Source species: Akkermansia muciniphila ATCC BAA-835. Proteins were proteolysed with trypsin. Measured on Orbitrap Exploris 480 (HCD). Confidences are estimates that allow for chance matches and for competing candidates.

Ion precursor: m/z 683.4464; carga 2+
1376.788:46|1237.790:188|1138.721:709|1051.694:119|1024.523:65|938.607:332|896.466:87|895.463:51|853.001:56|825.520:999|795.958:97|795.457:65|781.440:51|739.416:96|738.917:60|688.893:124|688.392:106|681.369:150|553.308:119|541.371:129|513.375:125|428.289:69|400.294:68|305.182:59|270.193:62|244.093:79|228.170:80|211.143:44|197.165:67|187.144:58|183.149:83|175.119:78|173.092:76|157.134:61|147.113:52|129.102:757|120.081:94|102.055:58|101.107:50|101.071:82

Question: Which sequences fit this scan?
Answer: KVSILPLEVIVR - confident, 99%

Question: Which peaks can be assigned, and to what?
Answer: 175.119 [y1], 825.520 [y7], 938.607 [y8], 1051.694 [y9], 1138.721 [y10], 1237.790 [y11], 228.170 [b2], 428.289 [b4], 541.371 [b5], 211.143 [b2-17], 101.107 [a1], 400.294 [a4], 513.375 [a5], 102.055 [Imm-E]
Another precursor seems to contribute: RIPADQVDQLLTPIFDREAIKSAK (4+, m/z 681.88): 147.113 [y1], 270.193 [b2], 305.182 [y3], 553.308 [b5], 681.369 [b6], 895.463 [b8]